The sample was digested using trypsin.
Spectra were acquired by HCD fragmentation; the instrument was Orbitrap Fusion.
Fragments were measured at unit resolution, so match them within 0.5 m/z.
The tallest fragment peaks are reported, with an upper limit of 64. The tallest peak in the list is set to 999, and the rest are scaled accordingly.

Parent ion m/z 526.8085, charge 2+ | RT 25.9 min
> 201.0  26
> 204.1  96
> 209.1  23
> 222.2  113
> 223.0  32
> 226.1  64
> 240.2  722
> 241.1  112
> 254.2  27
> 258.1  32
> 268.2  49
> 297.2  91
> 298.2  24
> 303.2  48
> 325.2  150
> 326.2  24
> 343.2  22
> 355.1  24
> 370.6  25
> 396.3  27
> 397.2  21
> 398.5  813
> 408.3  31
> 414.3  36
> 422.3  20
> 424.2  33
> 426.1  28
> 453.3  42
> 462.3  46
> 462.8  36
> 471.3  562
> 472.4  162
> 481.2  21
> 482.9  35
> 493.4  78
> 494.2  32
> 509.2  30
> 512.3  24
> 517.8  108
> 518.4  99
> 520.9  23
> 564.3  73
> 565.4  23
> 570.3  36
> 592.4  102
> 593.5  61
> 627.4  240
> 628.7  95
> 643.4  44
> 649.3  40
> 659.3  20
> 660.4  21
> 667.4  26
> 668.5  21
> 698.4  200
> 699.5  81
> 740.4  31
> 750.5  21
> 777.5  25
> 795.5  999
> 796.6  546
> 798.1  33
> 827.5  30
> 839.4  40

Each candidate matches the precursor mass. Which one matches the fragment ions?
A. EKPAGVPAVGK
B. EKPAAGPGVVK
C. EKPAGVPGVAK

Option A, EKPAGVPAVGK. Count of matched b and y ions: 15 for A, 10 for B and 12 for C.

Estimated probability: 99%
Annotation:
204.1 → y2
303.2 → y3
471.3 → y5
570.3 → y6
627.4 → y7
698.4 → y8
795.5 → y9
398.5 → y9++
258.1 → b2
750.5 → b8
240.2 → b2-H2O
408.3 → b4-H2O
564.3 → b6-H2O
517.8 → parent-H2O++
472.4 → y5 isotope
699.5 → y8 isotope
796.6 → y9 isotope